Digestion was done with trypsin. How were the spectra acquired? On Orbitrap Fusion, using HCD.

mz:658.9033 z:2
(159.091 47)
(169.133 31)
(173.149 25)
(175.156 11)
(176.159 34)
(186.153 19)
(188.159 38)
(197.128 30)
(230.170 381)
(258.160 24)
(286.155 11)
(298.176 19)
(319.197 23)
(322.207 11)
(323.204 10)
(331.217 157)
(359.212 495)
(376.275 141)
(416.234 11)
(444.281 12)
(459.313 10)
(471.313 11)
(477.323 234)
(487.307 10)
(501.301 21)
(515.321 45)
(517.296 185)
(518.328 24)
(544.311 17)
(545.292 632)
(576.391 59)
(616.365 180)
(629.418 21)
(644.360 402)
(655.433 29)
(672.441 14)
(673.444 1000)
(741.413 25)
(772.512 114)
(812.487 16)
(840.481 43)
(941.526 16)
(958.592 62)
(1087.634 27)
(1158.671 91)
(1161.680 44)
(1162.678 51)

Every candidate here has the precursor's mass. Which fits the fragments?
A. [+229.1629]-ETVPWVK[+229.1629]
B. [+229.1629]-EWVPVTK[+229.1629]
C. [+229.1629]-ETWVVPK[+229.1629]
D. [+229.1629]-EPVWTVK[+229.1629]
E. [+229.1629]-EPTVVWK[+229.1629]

(B)

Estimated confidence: 0.99
Fragment annotation: 159.091 is immonium W, 169.133 is internal VP-CO, 197.128 is internal VP, 230.170 is tag ion, 258.160 is internal WV-CO, 286.155 is internal WV, 298.176 is internal PVT, 331.217 is a1, 359.212 is b1, 376.275 is y1, 459.313 is y2-H2O, 477.323 is y2, 517.296 is a2, 545.292 is b2, 576.391 is y3, 616.365 is a3, 644.360 is b3, 655.433 is y4-H2O, 673.444 is y4, 741.413 is b4, 772.512 is y5, 812.487 is a5, 840.481 is b5, 941.526 is b6, 958.592 is y6